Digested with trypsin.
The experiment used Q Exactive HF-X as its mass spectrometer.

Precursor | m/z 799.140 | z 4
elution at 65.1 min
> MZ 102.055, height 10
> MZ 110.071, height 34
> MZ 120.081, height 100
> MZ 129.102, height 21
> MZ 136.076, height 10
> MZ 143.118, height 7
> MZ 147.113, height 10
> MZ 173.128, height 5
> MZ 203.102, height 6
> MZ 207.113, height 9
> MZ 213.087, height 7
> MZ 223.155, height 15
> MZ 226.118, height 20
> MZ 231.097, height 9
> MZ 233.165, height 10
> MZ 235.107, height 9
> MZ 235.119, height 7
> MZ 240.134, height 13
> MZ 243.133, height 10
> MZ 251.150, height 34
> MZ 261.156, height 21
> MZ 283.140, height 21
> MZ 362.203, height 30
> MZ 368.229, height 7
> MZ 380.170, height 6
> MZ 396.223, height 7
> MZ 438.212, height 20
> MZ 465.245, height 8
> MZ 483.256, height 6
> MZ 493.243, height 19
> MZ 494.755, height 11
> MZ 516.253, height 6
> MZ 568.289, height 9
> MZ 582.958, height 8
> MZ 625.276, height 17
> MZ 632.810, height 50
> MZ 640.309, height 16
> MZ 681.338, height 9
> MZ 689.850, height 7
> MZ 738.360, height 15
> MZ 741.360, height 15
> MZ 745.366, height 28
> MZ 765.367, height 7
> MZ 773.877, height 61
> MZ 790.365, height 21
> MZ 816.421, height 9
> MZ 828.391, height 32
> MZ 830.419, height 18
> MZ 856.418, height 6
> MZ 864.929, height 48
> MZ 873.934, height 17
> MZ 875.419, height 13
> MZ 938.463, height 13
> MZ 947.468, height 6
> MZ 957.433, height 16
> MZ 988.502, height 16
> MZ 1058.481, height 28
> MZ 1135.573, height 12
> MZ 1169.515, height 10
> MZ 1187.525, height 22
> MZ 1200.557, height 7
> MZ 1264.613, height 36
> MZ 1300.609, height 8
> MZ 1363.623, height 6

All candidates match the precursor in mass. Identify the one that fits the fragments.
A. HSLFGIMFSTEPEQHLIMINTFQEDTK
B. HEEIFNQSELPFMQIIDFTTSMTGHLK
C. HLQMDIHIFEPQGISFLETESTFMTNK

C; HLQMDIHIFEPQGISFLETESTFMTNK.

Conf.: near certain
Annotation: 147.113 [y1+], 261.156 [y2+], 362.203 [y3+], 493.243 [y4+], 640.309 [y5+], 741.360 [y6+], 828.391 [y7+], 957.433 [y8+], 1058.481 [y9+], 1187.525 [y10+], 1300.609 [y11+], 251.150 [b2+], 625.276 [b5+], 738.360 [b6+], 875.419 [b7+], 438.212 [b7++], 988.502 [b8+], 494.755 [b8++], 1135.573 [b9+], 568.289 [b9++], 1264.613 [b10+], 632.810 [b10++], 681.338 [b11++], 745.366 [b12++], 773.877 [b13++], 516.253 [b13+++], 830.419 [b14++], 873.934 [b15++], 582.958 [b15+++], 947.468 [b16++], 129.102 [y1-H2O+], 1169.515 [y10-H2O+], 765.367 [b13-NH3++], 864.929 [b15-H2O++], 938.463 [b16-H2O++], 223.155 [a2+], 203.102 [internal-ET-CO], 207.113 [internal-SF-CO], 213.087 [internal-ET-H2O], 226.118 [internal-PQ], 231.097 [internal-ET], 235.107 [internal-SF], 243.133 [internal-LE], 283.140 [internal-PQG], 396.223 [internal-PQGI], 483.256 [internal-PQGIS], 102.055 [E immonium], 110.071 [H immonium], 120.081 [F immonium]